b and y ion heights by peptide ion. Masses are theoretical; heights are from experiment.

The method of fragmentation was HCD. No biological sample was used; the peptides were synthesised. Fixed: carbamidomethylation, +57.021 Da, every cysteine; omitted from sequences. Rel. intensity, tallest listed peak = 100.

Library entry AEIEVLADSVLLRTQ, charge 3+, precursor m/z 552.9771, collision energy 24
> [147.076,12] (y1)
> [201.087,19] (b2)
> [248.124,8] (y2)
> [314.171,7] (b3)
> [315.700,25] (y5^2)
> [365.235,3] (y6^2)
> [404.225,26] (y3)
> [443.214,6] (b4)
> [501.783,2] (y9^2)
> [517.309,79] (y4)
> [542.282,18] (b5)
> [630.393,100] (y5)
> [655.366,18] (b6)
> [726.403,8] (b7)
> [728.922,3] (y13^2)
> [729.462,12] (y6)
> [755.927,5] (b14^2)
> [816.494,6] (y7)
> [841.430,10] (b8)
> [928.462,18] (b9)
> [931.521,7] (y8)
> [1002.558,4] (y9)
> [1027.531,4] (b10)

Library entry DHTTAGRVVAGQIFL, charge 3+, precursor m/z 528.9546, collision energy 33
> [132.102,49] (y1)
> [253.093,57] (b2)
> [279.170,51] (y2)
> [354.141,15] (b3)
> [370.178,2] (b7^2)
> [419.712,5] (b8^2)
> [455.188,2] (b4)
> [469.246,13] (b9^2)
> [504.765,16] (b10^2)
> [520.313,2] (y4)
> [526.226,2] (b5)
> [533.275,23] (b11^2)
> [597.305,100] (b12^2)
> [653.847,13] (b13^2)
> [727.381,2] (b14^2)
> [838.417,1] (b8)
> [937.485,2] (b9)
> [1008.522,2] (b10)
> [1065.544,6] (b11)
> [1193.602,12] (b12)

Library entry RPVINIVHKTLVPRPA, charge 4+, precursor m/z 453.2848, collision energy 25
> [187.108,1] (y2)
> [220.634,14] (y4^2)
> [254.161,7] (b2)
> [270.169,1] (y5^2)
> [290.682,4] (b5^2)
> [343.209,1] (y3)
> [347.224,3] (b6^2)
> [353.230,21] (b3)
> [373.233,1] (y10^3)
> [396.758,1] (b7^2)
> [410.928,1] (y11^3)
> [424.603,2] (b11^3)
> [440.262,100] (y4)
> [457.626,10] (b12^3)
> [465.288,1] (b8^2)
> [466.314,10] (b4)
> [509.811,17] (y9^2)
> [529.335,3] (b9^2)
> [539.330,5] (y5)
> [559.346,14] (y10^2)
> [579.859,5] (b10^2)
> [580.357,23] (b5)
> [615.888,5] (y11^2)
> [636.401,8] (b11^2)
> [652.414,2] (y6)
> [672.909,10] (y12^2)
> [685.935,3] (b12^2)
> [693.441,7] (b6)
> [753.462,3] (y7)
> [792.509,2] (b7)
> [881.557,2] (y8)

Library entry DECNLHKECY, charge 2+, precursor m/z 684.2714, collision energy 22
> [182.081,3] (y1)
> [245.077,6] (b2)
> [342.112,32] (y2)
> [405.107,9] (b3)
> [471.154,7] (y3)
> [513.719,7] (b8^2)
> [519.150,9] (b4)
> [562.237,53] (y8^2)
> [593.734,100] (b9^2)
> [599.249,39] (y4)
> [626.758,54] (y9^2)
> [632.234,20] (b5)
> [736.308,41] (y5)
> [769.293,25] (b6)
> [849.392,9] (y6)
> [897.388,14] (b7)
> [963.435,9] (y7)
> [1026.431,18] (b8)
> [1123.466,6] (y8)

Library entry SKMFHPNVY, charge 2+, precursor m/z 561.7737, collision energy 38
> [182.081,61] (y1)
> [216.134,65] (b2)
> [281.150,20] (y2)
> [316.155,4] (b5^2)
> [347.175,30] (b3)
> [364.681,4] (b6^2)
> [395.193,6] (y3)
> [421.703,44] (b7^2)
> [471.237,3] (b8^2)
> [492.245,93] (y4)
> [494.243,13] (b4)
> [518.258,2] (y8^2)
> [629.304,15] (y5)
> [631.302,100] (b5)
> [728.355,5] (b6)
> [776.373,9] (y6)
> [842.398,22] (b7)
> [907.413,27] (y7)
> [941.466,7] (b8)

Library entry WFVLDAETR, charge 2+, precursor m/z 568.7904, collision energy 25
> [175.119,3] (y1)
> [276.167,10] (y2)
> [334.155,71] (b2)
> [402.217,2] (y7^2)
> [405.209,7] (y3)
> [433.223,24] (b3)
> [476.246,21] (y4)
> [591.273,29] (y5)
> [661.334,1] (b5)
> [704.357,62] (y6)
> [803.426,100] (y7)
> [950.494,19] (y8)

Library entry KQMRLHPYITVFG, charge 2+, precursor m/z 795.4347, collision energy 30
> [223.108,29] (y2)
> [322.176,3] (y3)
> [397.726,12] (b6^2)
> [423.224,2] (y4)
> [446.253,14] (b7^2)
> [527.784,93] (b8^2)
> [536.308,3] (y5)
> [544.302,5] (b4)
> [584.326,67] (b9^2)
> [634.850,91] (b10^2)
> [657.386,7] (b5)
> [684.384,64] (b11^2)
> [757.919,22] (b12^2)
> [794.445,100] (b6)
> [796.424,7] (y7)
> [891.498,3] (b7)
> [1054.562,14] (b8)
> [1167.646,12] (b9)
> [1268.693,3] (b10)
> [1333.708,2] (y11)
> [1367.762,3] (b11)

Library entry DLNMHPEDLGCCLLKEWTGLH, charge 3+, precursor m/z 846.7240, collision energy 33
> [156.077,100] (y1)
> [229.118,10] (b2)
> [269.161,7] (y2)
> [326.182,11] (y3)
> [343.161,30] (b3)
> [427.230,12] (y4)
> [435.727,4] (y7^2)
> [474.202,6] (b4)
> [492.269,2] (y8^2)
> [533.237,2] (b9^2)
> [561.748,3] (b10^2)
> [611.261,20] (b5)
> [613.309,9] (y5)
> [628.826,1] (y10^2)
> [641.763,1] (b11^2)
> [708.842,1] (y11^2)
> [737.352,2] (y12^2)
> [742.352,10] (y6)
> [793.895,5] (y13^2)
> [837.356,1] (b7)
> [851.408,3] (y14^2)
> [870.447,12] (y7)
> [915.929,1] (y15^2)
> [952.383,5] (b8)
> [963.431,3] (b16^2)
> [964.456,25] (y16^2)
> [983.531,6] (y8)
> [1032.985,4] (y17^2)
> [1065.467,3] (b9)
> [1096.615,2] (y9)
> [1122.488,4] (b10)
> [1256.646,1] (y10)
> [1282.519,2] (b11)

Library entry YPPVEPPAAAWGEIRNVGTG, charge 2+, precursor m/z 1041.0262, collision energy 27
> [261.123,26] (b2)
> [358.176,7] (b3)
> [457.245,11] (b4)
> [586.287,62] (b5)
> [603.321,2] (y6)
> [683.340,2] (b6)
> [699.860,2] (y14^2)
> [716.405,4] (y7)
> [748.386,93] (y15^2)
> [780.393,2] (b7)
> [812.908,2] (y16^2)
> [851.430,2] (b8)
> [902.469,7] (y9)
> [910.968,18] (y18^2)
> [922.467,3] (b9)
> [924.476,4] (b17^2)
> [959.495,78] (y19^2)
> [993.504,4] (b10)
> [1003.510,4] (b19^2)
> [1088.548,6] (y10)
> [1159.585,6] (y11)
> [1179.583,2] (b11)
> [1230.623,4] (y12)
> [1301.660,2] (y13)
> [1365.647,2] (b13)
> [1398.712,11] (y14)
> [1478.731,2] (b14)
> [1495.765,100] (y15)
> [1624.808,12] (y16)
> [1723.876,2] (y17)
> [1820.929,23] (y18)